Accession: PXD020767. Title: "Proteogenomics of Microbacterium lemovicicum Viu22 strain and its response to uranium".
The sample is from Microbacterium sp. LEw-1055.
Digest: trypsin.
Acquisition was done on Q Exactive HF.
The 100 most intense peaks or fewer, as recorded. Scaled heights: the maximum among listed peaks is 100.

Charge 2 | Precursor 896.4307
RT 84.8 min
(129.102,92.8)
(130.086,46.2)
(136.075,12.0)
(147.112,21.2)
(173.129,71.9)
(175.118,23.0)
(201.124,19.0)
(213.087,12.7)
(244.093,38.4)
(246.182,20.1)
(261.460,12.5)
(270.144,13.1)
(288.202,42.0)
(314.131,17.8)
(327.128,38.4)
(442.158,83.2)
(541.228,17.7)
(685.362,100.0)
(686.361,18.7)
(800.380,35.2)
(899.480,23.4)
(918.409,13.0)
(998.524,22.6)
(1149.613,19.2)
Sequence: [Gln->pyro-Glu]-QSGADVYDKWVANEVK (0.90)
Molecular formula: C80H118N20O27
Theoretical neutral mass: 1790.8475 Da
Error: -0.4 ppm
Share of listed intensity explained: 45%
Source protein: Alpha-glucoside ABC transporter substrate-binding protein (aglE, A0A4Y3QSK2)
Residues: 218-233
Observed mass: 1790.847 Da
Residues whose order the peaks leave open: Q1-A4, Y7-E14
Marked peaks:
y1-H2O+: 129.102
y1-NH3+: 130.086
Y immonium: 136.075
y1+: 147.112
internal GAD: 244.093
y2+: 246.182
b4+: 327.128
b5+: 442.158
b6+: 541.228